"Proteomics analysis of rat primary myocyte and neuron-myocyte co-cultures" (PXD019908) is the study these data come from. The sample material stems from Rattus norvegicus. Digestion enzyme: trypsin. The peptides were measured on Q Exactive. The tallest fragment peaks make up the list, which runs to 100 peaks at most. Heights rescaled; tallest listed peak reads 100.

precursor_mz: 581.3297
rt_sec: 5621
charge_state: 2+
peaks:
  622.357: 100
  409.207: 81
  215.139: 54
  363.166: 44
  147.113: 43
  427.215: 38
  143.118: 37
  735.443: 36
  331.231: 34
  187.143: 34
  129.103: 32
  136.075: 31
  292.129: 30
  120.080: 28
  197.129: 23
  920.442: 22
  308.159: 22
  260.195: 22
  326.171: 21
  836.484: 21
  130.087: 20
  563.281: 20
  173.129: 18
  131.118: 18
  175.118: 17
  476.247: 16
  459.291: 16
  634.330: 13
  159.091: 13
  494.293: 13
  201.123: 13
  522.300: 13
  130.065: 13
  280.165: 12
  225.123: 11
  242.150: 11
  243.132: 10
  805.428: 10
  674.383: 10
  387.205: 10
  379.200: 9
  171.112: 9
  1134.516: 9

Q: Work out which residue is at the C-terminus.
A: Residue: lysine (K).

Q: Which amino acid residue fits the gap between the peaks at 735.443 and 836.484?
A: Delta = 101.041; match: threonine (T) (residue mass 101.048).

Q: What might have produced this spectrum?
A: [-17.0265]-QTLTIYQALK
Probability correct: 98%

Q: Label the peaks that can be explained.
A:
147.113	y1+
260.195	y2+
331.231	y3+
459.291	y4+
622.357	y5+
735.443	y6+
836.484	y7+
326.171	b3+
427.215	b4+
129.103	y1-H2O+
130.087	y1-NH3+
308.159	b3-H2O+
409.207	b4-H2O+
522.300	b5-H2O+
187.143	int. TL-CO
197.129	int. TL-H2O
215.139	int. TL
292.129	int. YQ
363.166	int. YQA
476.247	int. IYQA
136.075	immonium Y

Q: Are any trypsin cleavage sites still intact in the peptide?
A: Zero missed sites.

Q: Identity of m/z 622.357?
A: For m/z 622.357, the assignment is y5+: the last 5 residues (YQALK), charge 1+.